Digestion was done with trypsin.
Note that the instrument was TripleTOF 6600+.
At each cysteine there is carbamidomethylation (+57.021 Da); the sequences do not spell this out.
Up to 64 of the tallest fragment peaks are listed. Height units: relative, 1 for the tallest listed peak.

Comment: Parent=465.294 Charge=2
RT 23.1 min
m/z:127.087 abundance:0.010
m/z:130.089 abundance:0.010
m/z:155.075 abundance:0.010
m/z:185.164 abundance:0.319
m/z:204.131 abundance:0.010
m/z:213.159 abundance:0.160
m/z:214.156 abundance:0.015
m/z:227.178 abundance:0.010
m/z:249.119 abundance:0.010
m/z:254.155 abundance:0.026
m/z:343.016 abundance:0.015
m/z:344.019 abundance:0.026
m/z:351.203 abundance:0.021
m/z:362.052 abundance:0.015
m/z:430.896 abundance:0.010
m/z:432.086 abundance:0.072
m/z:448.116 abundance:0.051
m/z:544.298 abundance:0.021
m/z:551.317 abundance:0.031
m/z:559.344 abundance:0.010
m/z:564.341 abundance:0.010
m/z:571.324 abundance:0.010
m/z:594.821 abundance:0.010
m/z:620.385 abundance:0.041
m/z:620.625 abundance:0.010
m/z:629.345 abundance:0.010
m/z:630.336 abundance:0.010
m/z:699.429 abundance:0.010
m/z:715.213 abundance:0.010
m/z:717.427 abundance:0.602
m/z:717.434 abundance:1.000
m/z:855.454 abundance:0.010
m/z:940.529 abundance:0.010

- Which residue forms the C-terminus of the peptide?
  Lysine, i.e. K.

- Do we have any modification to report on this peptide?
  No modifications to list.

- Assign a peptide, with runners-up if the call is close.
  {"LVPGVIFGK": "95%"}

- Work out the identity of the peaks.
  * 185.164 = a2
* 204.131 = y2
* 213.159 = b2
* 351.203 = y3
* 571.324 = int PGVIFG
* 620.385 = y6
* 717.427 = y7